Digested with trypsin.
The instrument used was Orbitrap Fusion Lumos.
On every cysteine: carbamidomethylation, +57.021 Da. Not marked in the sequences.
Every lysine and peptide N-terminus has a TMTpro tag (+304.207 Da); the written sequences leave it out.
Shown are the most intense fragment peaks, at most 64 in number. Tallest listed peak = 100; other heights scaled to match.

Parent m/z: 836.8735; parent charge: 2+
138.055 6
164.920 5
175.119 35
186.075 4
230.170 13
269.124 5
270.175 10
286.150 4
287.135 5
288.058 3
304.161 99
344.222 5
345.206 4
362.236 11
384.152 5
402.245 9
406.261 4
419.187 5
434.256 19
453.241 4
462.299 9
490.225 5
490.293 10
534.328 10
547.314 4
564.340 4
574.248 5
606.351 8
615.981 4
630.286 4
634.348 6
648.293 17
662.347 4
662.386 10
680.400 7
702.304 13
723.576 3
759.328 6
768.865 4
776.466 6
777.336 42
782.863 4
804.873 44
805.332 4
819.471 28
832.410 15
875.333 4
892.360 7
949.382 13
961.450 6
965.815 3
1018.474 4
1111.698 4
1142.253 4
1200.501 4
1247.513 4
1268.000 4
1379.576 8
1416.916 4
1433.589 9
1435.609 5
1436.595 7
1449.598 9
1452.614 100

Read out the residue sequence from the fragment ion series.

With m/z 836.8735 and charge 2+, the precursor has a neutral mass of 1671.732 Da.

Reading from the C-terminal end, the y series starts at water plus a proton (19.018):
y1 175.119: +156.101 = R
y2 304.161: +129.042 = E
y3 419.187: +115.026 = D
y4 490.225: +71.038 = A
y6 648.293: +158.068 = possibly A + S, or G + T
y7 777.336: +129.043 = E
y8 892.360: +115.024 = D
MH+ minus the last y ion: 780.38 = a gap, not read here

b series, N-terminal residue first, counted from a proton (1.007):
b1 362.236: +361.229 = G with the terminal +304.21
b2 490.293: +128.057 = Q
b3 547.314: +57.021 = G
b4 634.348: +87.034 = S

From b 634.348, y 892.360 and the neutral mass: 147.04 = M(+15.99)

The steps fix GQGSM[Oxidation]DE[gap 158.068]ADER, where a mass stands for residues that they leave open.

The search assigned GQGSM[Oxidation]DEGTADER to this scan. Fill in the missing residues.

The gap of 158.068 is GT, calculated 158.069.
The whole peptide comes to 1671.733 Da, against 1671.732 measured.

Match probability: 99%
Identified fragments:
* 175.119 = y1
* 286.150 = y2-H2O
* 287.135 = y2-NH3
* 304.161 = y2
* 362.236 = b1
* 419.187 = y3
* 462.299 = a2
* 490.225 = y4
* 490.293 = b2
* 547.314 = b3
* 574.248 = y5-NH3
* 606.351 = a4
* 630.286 = y6-H2O
* 634.348 = b4
* 648.293 = y6
* 759.328 = y7-H2O
* 777.336 = y7
* 804.873 = p-CH4SO^2+
* 832.410 = b6-CH4SO
* 875.333 = y8-NH3
* 892.360 = y8
* 961.450 = b7-CH4SO
* 1018.474 = b8-CH4SO
* 1247.513 = y12-CH4SO